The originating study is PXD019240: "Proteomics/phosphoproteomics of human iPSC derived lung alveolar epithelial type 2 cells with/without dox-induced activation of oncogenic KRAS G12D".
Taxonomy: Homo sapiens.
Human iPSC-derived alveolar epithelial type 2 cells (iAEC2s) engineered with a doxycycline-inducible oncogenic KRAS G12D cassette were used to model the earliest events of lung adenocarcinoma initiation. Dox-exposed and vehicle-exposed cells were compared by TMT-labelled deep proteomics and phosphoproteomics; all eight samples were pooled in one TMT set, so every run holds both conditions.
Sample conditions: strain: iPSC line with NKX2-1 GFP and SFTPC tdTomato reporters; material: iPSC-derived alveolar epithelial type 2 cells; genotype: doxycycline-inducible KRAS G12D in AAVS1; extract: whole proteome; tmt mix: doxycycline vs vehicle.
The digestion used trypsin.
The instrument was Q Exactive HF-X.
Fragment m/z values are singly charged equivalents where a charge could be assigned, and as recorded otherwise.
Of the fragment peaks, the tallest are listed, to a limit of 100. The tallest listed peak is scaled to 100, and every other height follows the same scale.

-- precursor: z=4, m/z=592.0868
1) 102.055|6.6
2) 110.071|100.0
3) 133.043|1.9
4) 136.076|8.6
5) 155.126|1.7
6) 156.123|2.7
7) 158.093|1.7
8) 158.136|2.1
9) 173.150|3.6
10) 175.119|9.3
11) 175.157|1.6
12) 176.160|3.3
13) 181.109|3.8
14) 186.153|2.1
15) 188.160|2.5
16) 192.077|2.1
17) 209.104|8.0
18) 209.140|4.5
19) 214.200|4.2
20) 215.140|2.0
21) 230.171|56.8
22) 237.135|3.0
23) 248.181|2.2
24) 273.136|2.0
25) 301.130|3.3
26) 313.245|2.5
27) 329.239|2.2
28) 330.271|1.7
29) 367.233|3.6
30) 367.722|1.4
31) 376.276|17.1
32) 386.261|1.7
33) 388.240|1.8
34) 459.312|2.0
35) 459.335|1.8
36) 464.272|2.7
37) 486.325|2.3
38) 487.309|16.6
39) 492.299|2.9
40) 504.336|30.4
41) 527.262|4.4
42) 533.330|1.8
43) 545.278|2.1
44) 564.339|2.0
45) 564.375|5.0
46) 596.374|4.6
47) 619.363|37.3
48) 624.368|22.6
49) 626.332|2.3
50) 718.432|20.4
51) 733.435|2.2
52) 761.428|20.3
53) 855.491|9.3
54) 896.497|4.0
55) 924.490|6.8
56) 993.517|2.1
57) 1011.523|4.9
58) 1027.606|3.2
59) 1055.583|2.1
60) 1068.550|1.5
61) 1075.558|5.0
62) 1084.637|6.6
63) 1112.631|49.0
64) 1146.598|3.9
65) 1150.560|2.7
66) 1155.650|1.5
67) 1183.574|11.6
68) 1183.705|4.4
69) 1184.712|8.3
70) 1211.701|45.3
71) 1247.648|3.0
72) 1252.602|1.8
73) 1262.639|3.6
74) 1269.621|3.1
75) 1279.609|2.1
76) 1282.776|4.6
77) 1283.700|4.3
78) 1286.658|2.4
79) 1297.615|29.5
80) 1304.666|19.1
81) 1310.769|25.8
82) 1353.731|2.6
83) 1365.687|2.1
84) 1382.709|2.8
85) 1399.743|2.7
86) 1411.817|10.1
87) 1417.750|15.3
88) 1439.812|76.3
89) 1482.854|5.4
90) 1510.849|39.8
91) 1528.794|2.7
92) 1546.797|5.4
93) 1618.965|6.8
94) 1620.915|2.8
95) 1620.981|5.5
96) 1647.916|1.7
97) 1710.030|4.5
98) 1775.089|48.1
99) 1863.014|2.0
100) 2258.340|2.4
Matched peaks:
376.276,y1 +K(tmt)
504.336,y2 +Q
619.363,y3 +D
718.432,y4 +V
855.491,y5 +H
367.233,b1 +(tmt)-H
527.262,b2 +C(cam)
626.332,b3 +V
492.299,b4++ +K(tmt)
1112.631,b5 +E
1211.701,b6 +V
1310.769,b7 +V
1439.812,b8 +E
1510.849,b9 +A
1647.916,b10 +H
486.325,y2-H2O
487.309,y2-NH3
1084.637,a5
1183.705,a6
1282.776,a7
1411.817,a8
1482.854,a9
181.109,int. AH-CO
209.104,int. AH
209.140,int. HV-CO
237.135,int. HV
102.055,Imm-E
110.071,Imm-H
133.043,Imm-C(cam)
230.171,whole tag
Interpretation: (tmt)-HC(cam)VK(tmt)EVVEAHVDQK(tmt), 0.99
Matched intensity: 62%
Backbone bonds with an ion: 13 of 13
Protein match: Glutamine amidotransferase-like class 1 domain-containing protein 3, mitochondrial (GATD3, P0DPI2)
Taxon: Homo sapiens
Order not fixed by the main ion series: none